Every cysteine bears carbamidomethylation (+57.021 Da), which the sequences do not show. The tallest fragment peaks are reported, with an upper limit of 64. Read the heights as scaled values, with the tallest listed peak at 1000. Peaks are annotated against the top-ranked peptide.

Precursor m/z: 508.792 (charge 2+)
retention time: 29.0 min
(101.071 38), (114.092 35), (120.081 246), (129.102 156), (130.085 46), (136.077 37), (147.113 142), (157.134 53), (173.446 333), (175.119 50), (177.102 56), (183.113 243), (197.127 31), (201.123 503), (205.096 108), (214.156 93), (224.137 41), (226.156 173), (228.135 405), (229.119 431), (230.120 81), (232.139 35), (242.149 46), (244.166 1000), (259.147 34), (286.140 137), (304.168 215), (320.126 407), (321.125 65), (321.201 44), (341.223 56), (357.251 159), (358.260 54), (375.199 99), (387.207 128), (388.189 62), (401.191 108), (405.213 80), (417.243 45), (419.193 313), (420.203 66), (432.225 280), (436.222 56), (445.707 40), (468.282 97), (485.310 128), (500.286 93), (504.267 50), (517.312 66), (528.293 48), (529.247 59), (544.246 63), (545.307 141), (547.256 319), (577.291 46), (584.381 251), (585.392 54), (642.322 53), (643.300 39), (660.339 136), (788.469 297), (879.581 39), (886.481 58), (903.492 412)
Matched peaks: y1 = 147.113 | y2 = 244.166 | y3 = 357.251 | y4 = 485.310 | y5 = 584.381 | y7 = 788.469 | y8 = 903.492 | b2 = 229.119 | b3 = 286.140 | b6 = 660.339 | y1-H2O = 129.102 | y1-NH3 = 130.085 | y2-H2O = 226.156 | y4-NH3 = 468.282 | y8-NH3 = 886.481 | b6-H2O = 642.322 | a2 = 201.123 | p-NH3²⁺ = 500.286 | internal GF-CO = 177.102 | internal GF = 205.096 | internal QI-CO = 214.156 | internal VQ = 228.135 | internal QI = 242.149 | internal GFV = 304.168 | internal DGF = 320.126 | internal DGFV = 419.193 | internal GFVQ = 432.225 | Q immonium = 101.071 | F immonium = 120.081
Call: IDGFVQIPK
Probability correct: 99%
Modifications: none; Molecular formula: C48H77N11O13; Monoisotopic mass: 1015.5702 Da; Matched intensity: 70%; Bonds covered: 8 of 8; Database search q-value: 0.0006; Taxon: Fusobacterium nucleatum; Observed mass: 1015.569 Da; Order not shown by the fragments: none

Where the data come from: Sampled organism(s): Fusobacterium nucleatum subsp. nucleatum ATCC 23726. Experimental condition: strain: ATCC 23726. The protease here was trypsin. MS/MS on Orbitrap Fusion, fragmentation by HCD.